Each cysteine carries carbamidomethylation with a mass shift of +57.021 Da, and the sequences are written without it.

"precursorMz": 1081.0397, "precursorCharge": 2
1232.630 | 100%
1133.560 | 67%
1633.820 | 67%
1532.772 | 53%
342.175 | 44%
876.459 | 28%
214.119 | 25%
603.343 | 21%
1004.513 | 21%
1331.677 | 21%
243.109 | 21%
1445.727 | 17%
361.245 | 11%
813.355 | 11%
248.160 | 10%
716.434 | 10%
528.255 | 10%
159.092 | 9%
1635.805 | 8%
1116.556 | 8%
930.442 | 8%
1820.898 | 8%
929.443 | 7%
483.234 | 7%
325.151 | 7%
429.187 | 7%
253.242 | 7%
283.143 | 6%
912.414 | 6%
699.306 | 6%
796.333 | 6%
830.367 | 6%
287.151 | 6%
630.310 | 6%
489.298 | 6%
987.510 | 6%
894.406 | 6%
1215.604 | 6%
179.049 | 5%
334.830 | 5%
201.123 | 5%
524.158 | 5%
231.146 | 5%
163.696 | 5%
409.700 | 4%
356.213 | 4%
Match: VNQWTSNVVEQCLNQLTK 0.99
Modifications: only the fixed ones
Elemental formula: C92H149N27O31S
Monoisotopic mass: 2160.0634 Da
Mass error: +0.7 ppm
Matched intensity: 84%
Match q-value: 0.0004
Source protein: Dynein light chain Tctex-type 1 (NEMVEDRAFT_v1g208897, A7S9M2)
Protein's organism: Nematostella vectensis
Order taken from the database: V1-N2, T17-K18
Fragment assignments:
  159.092 immonium W
  214.119 b2
  243.109 int. NQ
  248.160 y2
  325.151 b3-NH3
  342.175 b3
  361.245 y3
  429.187 int. NQW
  489.298 y4
  528.255 b4
  603.343 y5
  699.306 b6-NH3
  716.434 y6
  813.355 b7-NH3
  830.367 b7
  876.459 y7
  912.414 b8-NH3
  929.443 b8
  930.442 b8 13C
  1004.513 y8
  1133.560 y9
  1215.604 y10-NH3
  1232.630 y10
  1331.677 y11
  1445.727 y12
  1532.772 y13
  1633.820 y14

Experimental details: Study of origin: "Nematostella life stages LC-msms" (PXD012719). In terms of species, the sample is from Nematostella vectensis. The study compares proteomes, especially toxin abundances, across life stages of the sea anemone Nematostella vectensis. Unfertilized eggs (4 replicates) were re-run separately from other stages to avoid carry-over of abundant adult toxins, and one adult female sample was re-run for comparability with the earlier dataset. Protein cleavage by trypsin. Instrument for these spectra: Q Exactive. Fragment peaks have been charge-reduced to 1+ wherever their charge could be determined.